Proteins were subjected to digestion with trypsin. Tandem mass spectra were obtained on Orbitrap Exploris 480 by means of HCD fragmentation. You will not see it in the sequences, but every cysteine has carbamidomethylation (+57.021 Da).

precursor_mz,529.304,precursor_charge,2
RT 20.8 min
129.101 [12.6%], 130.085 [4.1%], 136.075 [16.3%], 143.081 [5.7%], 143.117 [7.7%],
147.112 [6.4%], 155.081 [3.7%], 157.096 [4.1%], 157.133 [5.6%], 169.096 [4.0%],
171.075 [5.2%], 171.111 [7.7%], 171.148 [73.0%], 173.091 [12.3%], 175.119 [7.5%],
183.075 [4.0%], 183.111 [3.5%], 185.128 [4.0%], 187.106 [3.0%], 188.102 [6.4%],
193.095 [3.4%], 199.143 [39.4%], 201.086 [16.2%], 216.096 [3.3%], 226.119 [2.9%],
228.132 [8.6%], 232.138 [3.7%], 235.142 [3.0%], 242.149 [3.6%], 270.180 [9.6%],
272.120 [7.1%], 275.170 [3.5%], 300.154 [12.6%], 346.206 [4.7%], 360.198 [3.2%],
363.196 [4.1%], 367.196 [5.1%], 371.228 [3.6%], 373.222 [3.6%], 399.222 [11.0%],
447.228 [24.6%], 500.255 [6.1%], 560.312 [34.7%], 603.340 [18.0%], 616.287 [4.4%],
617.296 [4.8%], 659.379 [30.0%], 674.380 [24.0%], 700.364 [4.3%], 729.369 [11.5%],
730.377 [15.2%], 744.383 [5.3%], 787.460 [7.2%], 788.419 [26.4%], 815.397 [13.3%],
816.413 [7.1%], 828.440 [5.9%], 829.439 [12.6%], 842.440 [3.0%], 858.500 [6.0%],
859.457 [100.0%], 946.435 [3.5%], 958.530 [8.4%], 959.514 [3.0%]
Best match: VVAEVISQGR
Assignment confidence: 0.99
Other possibilities: -
PTMs: none | Theoretical neutral mass: 1056.5928 Da | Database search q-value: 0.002
Fragment ions: {"859.457": "y8", "171.148": "a2", "199.143": "b2", "560.312": "y5", "659.379": "y6", "788.419": "y7", "447.228": "y4", "201.086": "int. AE", "300.154": "int. VAE", "173.091": "int. AE-CO", "399.222": "b4", "270.180": "b3", "958.530": "y9", "171.111": "int. VA", "143.117": "int. VA-CO", "175.119": "y1", "188.102": "int. SQ-CO", "183.075": "int. AE-H2O", "232.138": "y2", "371.228": "a4", "216.096": "int. SQ", "360.198": "y3", "842.440": "y8-NH3"}